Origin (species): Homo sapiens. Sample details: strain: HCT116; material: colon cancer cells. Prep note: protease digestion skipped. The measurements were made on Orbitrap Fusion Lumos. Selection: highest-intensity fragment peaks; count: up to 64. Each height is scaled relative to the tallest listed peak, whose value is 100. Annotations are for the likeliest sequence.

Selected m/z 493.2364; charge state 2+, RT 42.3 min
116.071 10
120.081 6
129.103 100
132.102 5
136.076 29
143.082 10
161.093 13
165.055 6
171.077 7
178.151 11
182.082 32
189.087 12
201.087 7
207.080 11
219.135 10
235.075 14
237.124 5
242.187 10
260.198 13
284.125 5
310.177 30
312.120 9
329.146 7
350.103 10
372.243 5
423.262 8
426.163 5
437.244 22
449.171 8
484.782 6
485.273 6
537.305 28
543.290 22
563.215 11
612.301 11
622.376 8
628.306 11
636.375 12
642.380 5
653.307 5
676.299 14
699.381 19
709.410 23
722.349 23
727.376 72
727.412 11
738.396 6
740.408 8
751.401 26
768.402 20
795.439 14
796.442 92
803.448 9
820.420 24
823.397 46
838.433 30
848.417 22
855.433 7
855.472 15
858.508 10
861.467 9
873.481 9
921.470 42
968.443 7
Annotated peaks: 182.082 y1, 310.177 y2, 423.262 y3, 537.305 y4, 636.375 y5, 751.401 y6, 838.433 y7, 235.075 b2, 350.103 b3, 449.171 b4, 563.215 b5, 676.299 b6, 820.420 y7-18, 171.077 b2-64, 612.301 b6-64, 207.080 a2, 329.146 internal DVN, 136.076 Imm-Y
Potential peptides:
1. M[Oxidation]SDVNLKY 99%
Modified residues: oxidation on M1
Monoisotopic mass: 984.4586 Da
Mass error: -0.4 ppm
Explained intensity: 28%
Bond coverage: 7 of 7
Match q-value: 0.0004
Taxon: Homo sapiens
Neutral mass: 984.458 Da
Another precursor seems to contribute: GADDRLVKI/2 at m/z 493.78, with 132.102 y1, 260.198 y2, 628.306 b6, 727.376 b7, 855.472 b8, 858.508 y7